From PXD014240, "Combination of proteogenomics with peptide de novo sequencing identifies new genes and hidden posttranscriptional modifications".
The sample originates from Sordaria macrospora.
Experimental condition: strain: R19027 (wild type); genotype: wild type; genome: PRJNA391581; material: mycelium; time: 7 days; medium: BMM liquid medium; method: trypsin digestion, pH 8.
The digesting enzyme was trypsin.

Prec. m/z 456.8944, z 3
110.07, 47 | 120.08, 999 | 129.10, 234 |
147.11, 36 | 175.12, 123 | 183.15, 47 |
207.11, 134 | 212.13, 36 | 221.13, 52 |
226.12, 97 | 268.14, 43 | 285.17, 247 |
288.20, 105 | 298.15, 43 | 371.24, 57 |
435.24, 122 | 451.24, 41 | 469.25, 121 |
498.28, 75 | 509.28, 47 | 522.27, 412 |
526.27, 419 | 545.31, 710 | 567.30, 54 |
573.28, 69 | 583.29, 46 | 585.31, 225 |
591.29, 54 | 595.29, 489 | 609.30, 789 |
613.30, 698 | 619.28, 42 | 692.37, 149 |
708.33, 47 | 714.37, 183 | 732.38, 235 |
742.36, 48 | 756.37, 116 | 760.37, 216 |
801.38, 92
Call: RQPSGSFSSM(ox)LR
Chance of being right: 99%
Modified residues: oxidation on M10
Chemical formula: C56H93N19O19S
Precursor mass error: -0.2 ppm
Backbone bonds with an ion: 9 of 11
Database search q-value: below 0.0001
Source protein: Autophagy-related protein 18 (SMACR_09496, A0A8S8ZIS2)
Measured neutral mass: 1367.661 Da
Residues whose order the peaks leave open: R1-Q2, P3-S4
Annotation: 120.08 [Imm-F], 175.12 [y1], 226.12 [b4-H2O²⁺], 268.14 [b2-NH3], 285.17 [b2], 288.20 [y2], 298.15 [b6-H2O²⁺], 371.24 [y3-CH4SO], 435.24 [y3], 451.24 [b4-H2O], 469.25 [b4], 498.28 [a5], 522.27 [y4], 526.27 [b5], 545.31 [y5-CH4SO], 585.31 [a6], 591.29 [y5-H2O], 595.29 [b6-H2O], 609.30 [y5], 613.30 [b6], 692.37 [y6-CH4SO], 732.38 [a7], 742.36 [b7-H2O], 756.37 [y6], 760.37 [b7]